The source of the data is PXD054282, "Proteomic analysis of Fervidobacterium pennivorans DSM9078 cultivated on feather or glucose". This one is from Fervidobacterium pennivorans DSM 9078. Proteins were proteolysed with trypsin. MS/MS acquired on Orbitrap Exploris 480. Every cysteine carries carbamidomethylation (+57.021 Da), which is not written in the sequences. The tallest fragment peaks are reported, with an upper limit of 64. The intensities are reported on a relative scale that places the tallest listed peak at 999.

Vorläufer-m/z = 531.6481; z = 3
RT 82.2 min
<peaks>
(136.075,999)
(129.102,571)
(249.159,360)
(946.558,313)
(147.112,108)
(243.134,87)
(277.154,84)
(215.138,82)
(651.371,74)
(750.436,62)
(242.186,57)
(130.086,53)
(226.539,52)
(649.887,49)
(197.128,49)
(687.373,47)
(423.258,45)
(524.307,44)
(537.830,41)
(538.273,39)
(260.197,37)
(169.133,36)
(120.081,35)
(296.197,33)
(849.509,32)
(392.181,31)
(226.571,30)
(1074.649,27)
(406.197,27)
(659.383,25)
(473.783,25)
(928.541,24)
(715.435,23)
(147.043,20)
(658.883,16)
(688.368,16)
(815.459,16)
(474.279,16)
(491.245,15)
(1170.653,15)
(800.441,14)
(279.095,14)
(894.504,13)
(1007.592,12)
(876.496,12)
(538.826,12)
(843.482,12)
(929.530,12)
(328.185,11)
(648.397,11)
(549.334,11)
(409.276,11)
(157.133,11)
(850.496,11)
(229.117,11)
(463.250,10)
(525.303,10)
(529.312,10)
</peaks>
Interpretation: YLEIKPVVLDYIK, 99%
PTMs: none; Elemental formula: C78H125N15O20; Intensity explained: 89%; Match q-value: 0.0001; Protein match: Glycine--tRNA ligase beta subunit (glyS, H9UCQ5); Order not shown by the fragments: L9-D10
Explained peaks:
| m/z | ion |
|---|---|
| 129.102 | y1-H2O |
| 130.086 | y1-NH3 |
| 136.075 | imm Y |
| 147.112 | y1 |
| 169.133 | internal-PV-CO |
| 197.128 | internal-PV |
| 215.138 | internal-LE-CO |
| 229.117 | internal-LD |
| 242.186 | y2-H2O |
| 243.134 | internal-LE |
| 249.159 | a2 |
| 260.197 | y2 |
| 277.154 | b2 |
| 279.095 | internal-DY |
| 296.197 | internal-PVV |
| 328.185 | internal-VLD |
| 392.181 | internal-LDY |
| 406.197 | b3 |
| 423.258 | y3 |
| 473.783 | y8++ |
| 491.245 | internal-VLDY |
| 524.307 | internal-PVVLD |
| 529.312 | y9-NH3++ |
| 537.830 | y9++ |
| 649.887 | y11-H2O++ |
| 651.371 | y5 |
| 687.373 | internal-PVVLDY |
| 715.435 | y12++ |
| 750.436 | y6 |
| 849.509 | y7 |
| 928.541 | y8-H2O |
| 929.530 | y8-NH3 |
| 946.558 | y8 |
| 1074.649 | y9 |